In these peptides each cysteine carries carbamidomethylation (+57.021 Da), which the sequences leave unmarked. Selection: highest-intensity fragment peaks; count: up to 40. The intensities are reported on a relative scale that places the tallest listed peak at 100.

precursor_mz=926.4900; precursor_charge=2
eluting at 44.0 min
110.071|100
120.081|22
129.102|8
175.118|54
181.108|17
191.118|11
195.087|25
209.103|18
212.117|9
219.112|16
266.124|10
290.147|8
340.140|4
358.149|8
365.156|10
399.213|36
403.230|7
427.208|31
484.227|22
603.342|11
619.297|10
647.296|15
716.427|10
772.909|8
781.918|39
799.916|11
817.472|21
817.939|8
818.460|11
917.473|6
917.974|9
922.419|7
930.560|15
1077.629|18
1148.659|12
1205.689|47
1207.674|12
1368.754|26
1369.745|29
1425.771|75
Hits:
1. FAAHGYGAFLTLSILDR (confidence 99%)
Elemental formula: C87H130N22O23; Precursor error: -1.3 ppm; Matched intensity: 88%; Species: Homo sapiens
Ions assigned: 110.07 [imm(H)]; 120.08 [imm(F)]; 175.12 [y1]; 181.11 [AH-CO internal]; 191.12 [a2]; 195.09 [HG internal]; 209.10 [AH internal]; 219.11 [b2]; 266.12 [AHG internal]; 290.15 [b3]; 358.15 [HGY internal]; 399.21 [a4]; 403.23 [y3]; 427.21 [b4]; 484.23 [b5]; 603.34 [y5]; 619.30 [a6]; 647.30 [b6]; 716.43 [y6]; 772.91 [b15-H2O++]; 781.92 [b15++]; 817.47 [y7]; 917.47 [parent-H2O++]; 917.97 [parent-NH3++]; 922.42 [b9]; 930.56 [y8]; 1077.63 [y9]; 1148.66 [y10]; 1205.69 [y11]; 1368.75 [y12]; 1425.77 [y13]

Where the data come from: Sample: Homo sapiens. Experimental condition: run type: fraction series; strain: MHCC97H; material: cells; health: hepatocellular carcinoma; method: Q Exactive, data-dependent LC-MS/MS. The data were collected using HCD fragmentation.